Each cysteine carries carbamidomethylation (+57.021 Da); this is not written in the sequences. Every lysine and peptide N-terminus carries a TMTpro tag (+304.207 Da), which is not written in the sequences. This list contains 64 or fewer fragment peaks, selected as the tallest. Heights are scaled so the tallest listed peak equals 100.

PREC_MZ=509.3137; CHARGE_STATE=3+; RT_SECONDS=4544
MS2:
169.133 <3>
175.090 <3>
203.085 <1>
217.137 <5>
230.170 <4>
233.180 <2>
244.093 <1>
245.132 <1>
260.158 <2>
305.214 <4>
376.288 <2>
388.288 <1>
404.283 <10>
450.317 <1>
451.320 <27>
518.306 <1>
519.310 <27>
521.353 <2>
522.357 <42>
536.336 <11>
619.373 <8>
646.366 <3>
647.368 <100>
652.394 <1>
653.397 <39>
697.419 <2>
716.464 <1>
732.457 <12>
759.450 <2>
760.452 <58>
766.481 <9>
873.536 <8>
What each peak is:
y1: 451.320
y2: 522.357
y3: 653.397
y4: 766.481
b1: 404.283
b2: 519.310
b3: 647.368
b4: 760.452
b5: 873.536
a1: 376.288
a3: 619.373
a4: 732.457
int MA-CO: 175.090
int MA: 203.085
int IM-CO: 217.137
int DQ: 244.093
int IM: 245.132
tag ion: 305.214
Leading candidate: VDQIIMAK (0.99)
Molecular formula: C56[13C]14H122N12[15N]4O18S
Calculated monoisotopic mass: 1524.9195 Da
Intensity explained: 91%
Bond coverage: 7 of 7
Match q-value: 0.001
Source protein: T-complex protein 1 subunit theta (Cct8, D4ACB8)
Organism: Rattus norvegicus
Neutral mass: 1524.919 Da

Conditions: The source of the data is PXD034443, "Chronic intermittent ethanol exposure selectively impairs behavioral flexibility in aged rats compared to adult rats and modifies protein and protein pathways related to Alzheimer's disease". Origin (species): Rattus norvegicus. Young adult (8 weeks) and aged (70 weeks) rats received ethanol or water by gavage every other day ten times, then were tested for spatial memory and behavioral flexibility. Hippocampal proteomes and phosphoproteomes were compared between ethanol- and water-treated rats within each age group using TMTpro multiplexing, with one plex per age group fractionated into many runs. Conditions of this sample: material: hippocampus; time: young adult (8 weeks old at start); tmt mix: ethanol gavage and water gavage rats; fraction: 12. The peptides result from digestion with trypsin. For these measurements the instrument was Q Exactive HF.